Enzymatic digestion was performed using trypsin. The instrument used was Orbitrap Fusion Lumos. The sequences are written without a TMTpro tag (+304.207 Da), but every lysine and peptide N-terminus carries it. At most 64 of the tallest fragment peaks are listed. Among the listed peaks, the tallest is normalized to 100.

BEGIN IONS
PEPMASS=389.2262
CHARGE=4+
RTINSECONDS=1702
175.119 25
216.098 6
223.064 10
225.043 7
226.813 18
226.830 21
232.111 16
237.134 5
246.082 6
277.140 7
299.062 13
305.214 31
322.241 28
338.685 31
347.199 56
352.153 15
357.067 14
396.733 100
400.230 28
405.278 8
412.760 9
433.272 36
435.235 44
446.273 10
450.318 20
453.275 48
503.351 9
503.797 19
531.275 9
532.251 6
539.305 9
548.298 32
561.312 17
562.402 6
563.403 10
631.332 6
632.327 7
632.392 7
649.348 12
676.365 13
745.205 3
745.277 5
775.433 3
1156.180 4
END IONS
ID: QDTIVHRPQR
Assignment confidence: secure
Calculated monoisotopic mass: 1552.8759 Da
Precursor mass error: -0.1 ppm
Matched intensity: 63%
Bond coverage: 7 of 9
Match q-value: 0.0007
Observed mass: 1552.876 Da
Order taken from the database: H6-R7, P8-Q9
Fragment assignments: 175.119 y1+, 237.134 int VH, 305.214 whole tag, 338.685 y5-NH3++, 347.199 y5++, 396.733 y6++, 400.230 y3+, 405.278 a1+, 433.272 b1+, 453.275 y7++, 503.797 y8++, 531.275 b2-NH3+, 539.305 y4-NH3+, 548.298 b2+, 561.312 y9++, 631.332 b3-H2O+, 632.327 b3-NH3+, 649.348 b3+, 676.365 y5-NH3+, 775.433 y6-NH3+